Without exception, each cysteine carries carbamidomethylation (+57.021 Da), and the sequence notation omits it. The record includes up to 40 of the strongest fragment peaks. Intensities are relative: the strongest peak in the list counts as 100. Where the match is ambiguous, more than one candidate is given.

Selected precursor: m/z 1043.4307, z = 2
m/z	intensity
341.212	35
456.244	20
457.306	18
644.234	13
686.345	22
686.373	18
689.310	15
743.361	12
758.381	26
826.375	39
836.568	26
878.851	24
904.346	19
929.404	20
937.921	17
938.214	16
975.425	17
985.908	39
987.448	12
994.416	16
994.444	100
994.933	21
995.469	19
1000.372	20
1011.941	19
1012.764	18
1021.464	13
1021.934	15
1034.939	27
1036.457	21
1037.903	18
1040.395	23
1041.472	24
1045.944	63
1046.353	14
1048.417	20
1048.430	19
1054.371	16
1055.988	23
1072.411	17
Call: LSEVEEAQEAS(ph)M(ox)ETDPKP [0.65]; or LSEVEEAQEASM(ox)ET(ph)DPKP [0.20]
Measured neutral mass: 2084.847 Da
Peak assignments (top candidate):
341.212: y3
456.244: y4
686.345: y6
1000.372: y8
878.851: y15(2+)
985.908: b17(2+)
1054.371: y9-NH3
994.444: precursor-H3PO4(2+)
1034.939: precursor-NH3(2+)

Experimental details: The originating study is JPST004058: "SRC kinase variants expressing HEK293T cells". Derived from Homo sapiens. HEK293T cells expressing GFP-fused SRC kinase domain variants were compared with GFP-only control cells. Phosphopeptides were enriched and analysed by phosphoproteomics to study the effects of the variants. Sample conditions: strain: HEK293T; material: cell lysate; extract: TiO2 phosphopeptide enrichment. The protease here was trypsin.